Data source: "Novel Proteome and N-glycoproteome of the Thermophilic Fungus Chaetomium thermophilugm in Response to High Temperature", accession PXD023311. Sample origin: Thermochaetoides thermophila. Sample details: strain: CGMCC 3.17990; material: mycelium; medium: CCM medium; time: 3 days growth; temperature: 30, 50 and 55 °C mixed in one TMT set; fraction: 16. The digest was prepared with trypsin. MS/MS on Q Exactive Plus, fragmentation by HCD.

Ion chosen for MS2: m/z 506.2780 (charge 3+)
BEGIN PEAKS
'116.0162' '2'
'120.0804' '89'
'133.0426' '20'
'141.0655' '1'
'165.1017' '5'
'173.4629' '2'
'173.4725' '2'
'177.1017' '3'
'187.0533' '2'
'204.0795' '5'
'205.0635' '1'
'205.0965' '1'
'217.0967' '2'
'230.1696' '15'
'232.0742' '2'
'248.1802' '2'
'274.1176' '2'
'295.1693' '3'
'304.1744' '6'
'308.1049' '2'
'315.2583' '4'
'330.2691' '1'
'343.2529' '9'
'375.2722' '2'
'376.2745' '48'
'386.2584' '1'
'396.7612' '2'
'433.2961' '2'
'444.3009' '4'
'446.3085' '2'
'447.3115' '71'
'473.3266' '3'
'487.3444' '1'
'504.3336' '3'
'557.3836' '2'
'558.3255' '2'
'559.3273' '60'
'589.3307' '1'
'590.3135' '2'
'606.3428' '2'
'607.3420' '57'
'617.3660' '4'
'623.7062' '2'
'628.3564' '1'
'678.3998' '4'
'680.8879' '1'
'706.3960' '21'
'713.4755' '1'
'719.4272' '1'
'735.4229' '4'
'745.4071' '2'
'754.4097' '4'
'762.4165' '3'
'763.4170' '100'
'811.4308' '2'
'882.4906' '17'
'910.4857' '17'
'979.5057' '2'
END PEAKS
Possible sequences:
1. (tmt)-ITDFGFC(cam)AK(tmt) (confident, 99%)
Modifications: a TMT 6/10/11-plex tag on the N-terminus, carbamidomethylation on C7 and a TMT 6/10/11-plex tag on K9; Elemental formula: C64[13C]8H111N13[15N]2O18S; Theoretical neutral mass: 1515.8161 Da; Error: -2.6 ppm; Share of listed intensity explained: 90%; Bonds covered: 8 of 8; Protein match: non-specific serine/threonine protein kinase (CTHT_0023350, G0S4S4); Species: Chaetomium thermophilum; Observed mass: 1515.812 Da; Order not fixed by the main ion series: none
Peak annotations:
m/z 120.08: immonium F
m/z 133.04: immonium C(cam)
m/z 177.10: internal FG-28
m/z 204.08: internal C(cam)A-28
m/z 205.10: internal FG
m/z 230.17: intact tag
m/z 232.07: internal C(cam)A
m/z 304.17: y3^2
m/z 308.10: internal FC(cam)
m/z 315.26: a1
m/z 343.25: b1
m/z 376.27: y1
m/z 444.30: b2
m/z 447.31: y2
m/z 559.33: b3
m/z 589.33: y3-18
m/z 590.31: y3-17
m/z 607.34: y3
m/z 678.40: a4
m/z 706.40: b4
m/z 735.42: a5
m/z 745.41: b5-18
m/z 754.41: y4
m/z 763.42: b5
m/z 811.43: y5
m/z 882.49: a6
m/z 910.49: b6